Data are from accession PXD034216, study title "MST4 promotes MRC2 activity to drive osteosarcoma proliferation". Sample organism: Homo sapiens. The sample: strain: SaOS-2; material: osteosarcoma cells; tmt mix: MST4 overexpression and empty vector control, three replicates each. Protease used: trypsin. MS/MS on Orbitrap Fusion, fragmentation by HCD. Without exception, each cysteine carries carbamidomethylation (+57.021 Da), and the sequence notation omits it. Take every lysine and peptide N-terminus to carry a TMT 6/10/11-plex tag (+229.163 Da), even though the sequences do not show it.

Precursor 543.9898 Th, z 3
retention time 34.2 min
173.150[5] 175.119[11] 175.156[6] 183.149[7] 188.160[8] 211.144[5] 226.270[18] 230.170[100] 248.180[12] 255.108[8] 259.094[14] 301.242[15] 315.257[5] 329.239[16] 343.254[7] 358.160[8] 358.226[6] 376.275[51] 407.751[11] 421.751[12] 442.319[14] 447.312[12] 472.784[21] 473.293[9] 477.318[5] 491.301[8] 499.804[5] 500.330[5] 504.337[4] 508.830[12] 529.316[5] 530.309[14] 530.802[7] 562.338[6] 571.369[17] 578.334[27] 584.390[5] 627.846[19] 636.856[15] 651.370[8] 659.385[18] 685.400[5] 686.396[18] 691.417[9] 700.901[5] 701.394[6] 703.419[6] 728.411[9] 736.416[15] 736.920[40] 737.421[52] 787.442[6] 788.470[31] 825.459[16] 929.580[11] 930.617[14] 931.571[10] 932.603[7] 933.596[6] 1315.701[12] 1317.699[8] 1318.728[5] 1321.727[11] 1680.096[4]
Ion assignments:
- whole tag, 230.170
- a1, 301.242
- b1, 329.239
- int. LED, 358.160
- y1, 376.275
- b5 2+, 421.751
- b2, 442.319
- y6 2+, 472.784
- y2-H2O, 473.293
- y2, 491.301
- y7 2+, 530.309
- b3, 571.369
- y3, 578.334
- b9 2+, 627.846
- y9 2+, 651.370
- b4, 686.396
- y4, 691.417
- y5, 788.470
- b5-NH3, 825.459
Potential peptides:
* VLEDRPLSDK - 99%
Mods: only the fixed ones
Chemical formula: C66[13C]8H126N16[15N]2O22
Precursor mass error: -1.7 ppm